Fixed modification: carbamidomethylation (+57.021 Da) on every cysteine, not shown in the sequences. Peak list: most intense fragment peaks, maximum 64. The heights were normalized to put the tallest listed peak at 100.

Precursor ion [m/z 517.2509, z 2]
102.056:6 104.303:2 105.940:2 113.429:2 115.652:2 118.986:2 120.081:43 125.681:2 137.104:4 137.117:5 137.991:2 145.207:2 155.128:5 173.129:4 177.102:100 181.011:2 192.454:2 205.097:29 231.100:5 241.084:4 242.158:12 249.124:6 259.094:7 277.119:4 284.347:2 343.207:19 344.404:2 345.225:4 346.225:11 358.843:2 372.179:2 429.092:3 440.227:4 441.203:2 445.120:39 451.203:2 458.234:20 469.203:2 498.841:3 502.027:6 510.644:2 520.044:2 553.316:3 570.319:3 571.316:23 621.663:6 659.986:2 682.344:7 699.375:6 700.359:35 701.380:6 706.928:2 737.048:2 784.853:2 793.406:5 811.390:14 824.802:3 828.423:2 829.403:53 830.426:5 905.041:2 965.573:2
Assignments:
155.128 y1
242.158 y2
343.207 y3
458.234 y4
571.316 y5
700.359 y6
829.403 y7
205.097 b2
137.117 y1-H2O
440.227 y4-H2O
441.203 y4-NH3
682.344 y6-H2O
811.390 y7-H2O
177.102 a2
231.100 internal EE-CO
241.084 internal EE-H2O
249.124 internal FE-CO
259.094 internal EE
277.119 internal FE
372.179 internal EEL
102.056 imm. E
120.081 imm. F
Proposed peptide: GFEELDTSK[Label:13C(6)15N(2)]
Probability correct: 0.99
Chemical formula: C38[13C]6H68N8[15N]2O18
Monoisotopic mass: 1032.4855 Da
Precursor mass error: +1.7 ppm
Backbone bonds with an ion: 7 of 8
Protein: 2-dehydro-3-deoxyphosphooctonate aldolase (kdsA, Q8XDE7)
Protein positions: 276-284
Measured neutral mass: 1032.487 Da

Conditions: The sample material stems from Escherichia coli. Proteolysis: trypsin. Which instrument and fragmentation? LTQ Orbitrap Elite and HCD.